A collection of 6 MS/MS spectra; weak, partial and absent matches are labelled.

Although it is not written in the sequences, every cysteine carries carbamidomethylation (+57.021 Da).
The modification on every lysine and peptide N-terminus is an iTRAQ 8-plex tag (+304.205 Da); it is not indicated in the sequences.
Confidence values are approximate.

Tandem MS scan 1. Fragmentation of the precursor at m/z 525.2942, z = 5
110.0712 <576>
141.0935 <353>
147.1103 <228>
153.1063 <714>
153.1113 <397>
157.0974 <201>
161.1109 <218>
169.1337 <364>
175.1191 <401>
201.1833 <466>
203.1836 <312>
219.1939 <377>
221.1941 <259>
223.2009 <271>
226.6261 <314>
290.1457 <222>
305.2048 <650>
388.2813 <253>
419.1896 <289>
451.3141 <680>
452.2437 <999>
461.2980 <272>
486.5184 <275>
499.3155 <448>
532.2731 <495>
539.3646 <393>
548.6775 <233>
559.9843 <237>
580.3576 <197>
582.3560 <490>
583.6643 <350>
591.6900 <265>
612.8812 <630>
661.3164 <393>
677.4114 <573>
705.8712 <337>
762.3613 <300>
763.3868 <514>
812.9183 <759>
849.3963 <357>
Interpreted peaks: nothing assigned
Sequence: not identified

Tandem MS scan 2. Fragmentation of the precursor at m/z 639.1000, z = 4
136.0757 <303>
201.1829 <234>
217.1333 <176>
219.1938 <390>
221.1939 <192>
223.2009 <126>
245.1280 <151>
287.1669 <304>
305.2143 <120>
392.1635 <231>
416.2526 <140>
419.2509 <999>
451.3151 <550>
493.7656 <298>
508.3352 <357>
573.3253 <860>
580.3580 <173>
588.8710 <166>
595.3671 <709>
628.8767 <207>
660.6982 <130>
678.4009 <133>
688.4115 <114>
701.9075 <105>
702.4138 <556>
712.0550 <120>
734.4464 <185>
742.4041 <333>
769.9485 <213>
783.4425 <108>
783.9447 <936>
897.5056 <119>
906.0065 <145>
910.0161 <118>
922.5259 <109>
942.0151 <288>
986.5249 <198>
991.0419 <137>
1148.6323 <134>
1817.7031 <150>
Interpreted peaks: 136.0757: immonium Y, 217.1333: internal-PF-CO, 245.1280: internal-PF, 305.2143: cleaved tag, 392.1635: internal-PFM[Oxidation], 419.2509: b1, 451.3151: y1, 493.7656: y6++, 508.3352: y2, 573.3253: b3, 595.3671: y3, 628.8767: b7++, 660.6982: y12+++, 678.4009: y4-CH4SO, 702.4138: b8++, 712.0550: y14+++, 734.4464: internal-PGKF, 742.4041: y4, 783.9447: b9++, 897.5056: internal-PGKFY, 906.0065: b11++, 910.0161: y11-CH4SO++, 922.5259: y6-CH4SO, 942.0151: y11++, 986.5249: y6
Sequence: NPGPPGKFYPFM[Oxidation]SGK with an M+1 precursor (0.90)
Modifications: oxidation on M12 | Monoisotopic mass: 2551.4025 Da | Backbone bonds with an ion: 10 of 14

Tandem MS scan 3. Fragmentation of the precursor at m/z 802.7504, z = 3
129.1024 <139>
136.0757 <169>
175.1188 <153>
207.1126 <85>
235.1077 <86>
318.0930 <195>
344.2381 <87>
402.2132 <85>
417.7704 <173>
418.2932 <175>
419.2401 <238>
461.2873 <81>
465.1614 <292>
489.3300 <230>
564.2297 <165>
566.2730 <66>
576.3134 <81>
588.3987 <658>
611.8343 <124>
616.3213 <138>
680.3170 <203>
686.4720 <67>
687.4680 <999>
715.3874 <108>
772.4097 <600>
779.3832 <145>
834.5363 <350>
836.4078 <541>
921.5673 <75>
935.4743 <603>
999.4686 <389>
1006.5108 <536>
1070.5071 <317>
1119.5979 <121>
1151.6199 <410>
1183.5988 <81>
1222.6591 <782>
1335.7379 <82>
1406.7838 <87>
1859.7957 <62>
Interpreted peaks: 136.0757: immonium Y, 175.1188: y1, 207.1126: internal-FS-CO, 235.1077: internal-FS, 318.0930: internal-SDD, 402.2132: y3-NH3, 418.2932: b1, 419.2401: y3, 465.1614: internal-FSDD, 489.3300: b2, 566.2730: y4, 588.3987: b3, 616.3213: y5-CH4SO, 680.3170: y5, 687.4680: b4, 715.3874: y6-CH4SO, 772.4097: y7-CH4SO, 779.3832: y6, 834.5363: b5, 836.4078: y7, 921.5673: b6, 935.4743: y8-CH4SO, 999.4686: y8, 1006.5108: y9-CH4SO, 1070.5071: y9, 1119.5979: y10-CH4SO, 1151.6199: b8, 1183.5988: y10, 1222.6591: b9, 1335.7379: b10, 1406.7838: b11
Sequence: LAVVFSDDALAYGVNM[Oxidation]PFR with an M+1 precursor (0.99)
Modifications: oxidation on M16 | Monoisotopic mass: 2404.2404 Da | Backbone bonds with an ion: 16 of 18

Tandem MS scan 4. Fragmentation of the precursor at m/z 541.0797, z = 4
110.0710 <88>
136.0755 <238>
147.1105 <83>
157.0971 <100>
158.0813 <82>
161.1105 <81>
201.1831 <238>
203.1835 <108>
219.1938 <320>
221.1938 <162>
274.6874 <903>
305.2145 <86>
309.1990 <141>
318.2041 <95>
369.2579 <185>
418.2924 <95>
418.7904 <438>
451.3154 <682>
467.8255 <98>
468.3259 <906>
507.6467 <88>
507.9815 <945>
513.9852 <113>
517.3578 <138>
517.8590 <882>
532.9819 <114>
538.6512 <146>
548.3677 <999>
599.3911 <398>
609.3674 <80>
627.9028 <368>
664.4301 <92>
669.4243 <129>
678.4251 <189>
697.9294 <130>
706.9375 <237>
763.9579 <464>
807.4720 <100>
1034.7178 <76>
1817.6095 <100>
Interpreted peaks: 136.0755: immonium Y, 274.6874: y2++, 305.2145: cleaved tag, 309.1990: y3-H2O++, 318.2041: y3++, 369.2579: b1++, 418.7904: b2++, 451.3154: y1, 468.3259: b3++, 517.8590: b4++, 548.3677: y2, 599.3911: b5++, 627.9028: b6++, 669.4243: b7-H2O++, 678.4251: b7++, 697.9294: b8-H2O++, 706.9375: b8++, 763.9579: b9++, 807.4720: b10++, 1034.7178: b4
Sequence: KVVVYGTGNSPK (0.99)
Modifications: only the fixed ones | Monoisotopic mass: 2160.3035 Da | Backbone bonds with an ion: 11 of 11

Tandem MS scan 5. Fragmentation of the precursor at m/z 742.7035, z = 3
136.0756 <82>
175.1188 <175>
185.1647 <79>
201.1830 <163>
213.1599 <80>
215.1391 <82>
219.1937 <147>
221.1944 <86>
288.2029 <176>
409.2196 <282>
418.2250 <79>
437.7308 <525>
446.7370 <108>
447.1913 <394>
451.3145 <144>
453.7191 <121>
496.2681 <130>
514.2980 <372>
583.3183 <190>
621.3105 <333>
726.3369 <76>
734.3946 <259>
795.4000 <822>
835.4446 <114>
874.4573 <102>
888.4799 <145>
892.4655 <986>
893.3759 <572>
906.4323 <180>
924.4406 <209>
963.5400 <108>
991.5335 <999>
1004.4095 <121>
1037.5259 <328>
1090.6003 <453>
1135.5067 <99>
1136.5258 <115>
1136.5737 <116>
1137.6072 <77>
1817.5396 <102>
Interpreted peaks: 175.1188: y1, 185.1647: internal-VL-CO, 213.1599: internal-VL, 215.1391: internal-IT, 288.2029: y2, 447.1913: y7++, 514.2980: y4, 583.3183: y5-H3PO4, 621.3105: b4, 734.3946: b5, 795.4000: y7-H3PO4, 835.4446: b6, 874.4573: b7-H2O, 892.4655: b7, 893.3759: y7, 924.4406: y8-H3PO4, 963.5400: a8, 991.5335: b8, 1004.4095: y8-H2O, 1037.5259: y9-H3PO4, 1090.6003: b9, 1135.5067: y9, 1136.5258: y9 iso1
Sequence: DSGGITGVVLEPDS[Phospho]PELR with an M+1 precursor (0.99)
Modifications: phosphorylation on S14 | Monoisotopic mass: 2224.0931 Da | Backbone bonds with an ion: 10 of 17

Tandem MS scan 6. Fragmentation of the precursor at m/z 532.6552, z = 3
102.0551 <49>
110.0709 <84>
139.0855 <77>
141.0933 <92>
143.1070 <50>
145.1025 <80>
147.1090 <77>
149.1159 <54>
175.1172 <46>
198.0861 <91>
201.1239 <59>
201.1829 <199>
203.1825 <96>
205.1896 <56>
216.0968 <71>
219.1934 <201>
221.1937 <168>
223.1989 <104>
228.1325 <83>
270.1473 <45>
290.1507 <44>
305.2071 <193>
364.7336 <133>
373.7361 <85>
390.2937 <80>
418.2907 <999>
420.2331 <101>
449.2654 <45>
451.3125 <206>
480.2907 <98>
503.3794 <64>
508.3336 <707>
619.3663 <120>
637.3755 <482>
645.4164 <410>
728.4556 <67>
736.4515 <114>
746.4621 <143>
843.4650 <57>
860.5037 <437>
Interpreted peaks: 102.0551: immonium E, 198.0861: internal-NT-H2O, 216.0968: internal-NT, 228.1325: internal-LN, 305.2071: cleaved tag, 390.2937: a1, 418.2907: b1, 451.3125: y1, 503.3794: a2, 508.3336: y2, 619.3663: y3-H2O, 637.3755: y3, 645.4164: b3, 728.4556: b4-H2O, 746.4621: b4, 860.5037: b5
Sequence: ILNTNVEGK (0.99)
Modifications: only the fixed ones | Monoisotopic mass: 1594.9504 Da | Backbone bonds with an ion: 7 of 8

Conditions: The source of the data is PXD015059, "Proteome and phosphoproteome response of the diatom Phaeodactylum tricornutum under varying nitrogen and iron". Biological source: Phaeodactylum tricornutum. The mass spectrometer was LTQ Orbitrap Velos.